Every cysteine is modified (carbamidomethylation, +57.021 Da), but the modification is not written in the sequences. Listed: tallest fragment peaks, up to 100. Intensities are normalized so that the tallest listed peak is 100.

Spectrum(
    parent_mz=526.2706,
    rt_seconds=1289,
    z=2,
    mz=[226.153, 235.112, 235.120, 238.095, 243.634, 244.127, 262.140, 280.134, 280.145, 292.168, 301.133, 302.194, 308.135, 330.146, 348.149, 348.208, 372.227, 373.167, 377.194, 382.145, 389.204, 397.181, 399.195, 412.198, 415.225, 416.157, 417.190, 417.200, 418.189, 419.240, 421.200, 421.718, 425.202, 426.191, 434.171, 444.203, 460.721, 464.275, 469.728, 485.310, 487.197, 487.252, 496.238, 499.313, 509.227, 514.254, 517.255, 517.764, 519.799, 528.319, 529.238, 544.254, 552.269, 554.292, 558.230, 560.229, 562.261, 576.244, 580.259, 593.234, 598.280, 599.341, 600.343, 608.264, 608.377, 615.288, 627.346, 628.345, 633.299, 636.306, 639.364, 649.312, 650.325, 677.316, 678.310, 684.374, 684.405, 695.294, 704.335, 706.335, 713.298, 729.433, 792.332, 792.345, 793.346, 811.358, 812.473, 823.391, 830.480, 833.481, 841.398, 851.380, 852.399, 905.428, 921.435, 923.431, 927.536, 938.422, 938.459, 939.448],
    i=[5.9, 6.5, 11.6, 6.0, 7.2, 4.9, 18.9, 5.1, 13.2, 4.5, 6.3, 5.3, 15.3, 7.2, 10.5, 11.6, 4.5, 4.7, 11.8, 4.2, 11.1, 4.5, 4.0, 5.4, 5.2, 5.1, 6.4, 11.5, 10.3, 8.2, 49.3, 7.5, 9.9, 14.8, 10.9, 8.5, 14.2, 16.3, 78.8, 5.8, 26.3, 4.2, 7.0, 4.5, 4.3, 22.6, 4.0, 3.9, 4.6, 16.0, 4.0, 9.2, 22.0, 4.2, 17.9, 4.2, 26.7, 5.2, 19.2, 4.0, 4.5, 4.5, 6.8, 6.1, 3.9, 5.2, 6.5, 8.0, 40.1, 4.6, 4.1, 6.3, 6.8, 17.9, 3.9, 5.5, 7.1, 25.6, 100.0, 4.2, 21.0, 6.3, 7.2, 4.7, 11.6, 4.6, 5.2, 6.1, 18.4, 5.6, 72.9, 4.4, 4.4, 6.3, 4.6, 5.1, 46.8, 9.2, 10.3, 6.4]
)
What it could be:
  IPHAAHYDK - confident, 99%
PTMs: none | Monoisotopic mass: 1050.5247 Da | Bonds covered: 8 of 8
Marked peaks: 704.335 is y6; 469.728 is y8²⁺; 841.398 is y7; 421.200 is y7²⁺; 633.299 is y5; 562.261 is y4; 487.197 is internal-AHYD; 514.254 is internal-PHAAH; 262.140 is y2; 677.316 is internal-PHAAHY; 460.721 is y8-H2O²⁺; 377.194 is internal-PHAA; 235.120 is internal-PH; 348.208 is b3; 417.200 is internal-HAAH; 938.459 is y8; 425.202 is y3; 544.254 is y4-H2O; 419.240 is b4; 905.428 is b8; 823.391 is y7-H2O; 412.198 is y7-H2O²⁺; 615.288 is y5-H2O; 416.157 is internal-HYD; 244.127 is y2-H2O; 921.435 is y8-NH3; 517.764 is prec-NH3²⁺

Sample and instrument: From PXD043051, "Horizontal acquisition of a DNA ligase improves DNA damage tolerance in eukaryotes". The sample analysed here came from Adineta vaga. Sample details: material: whole animal soluble protein extract. Peptides were produced with trypsin as the protease. Which instrument? timsTOF Pro.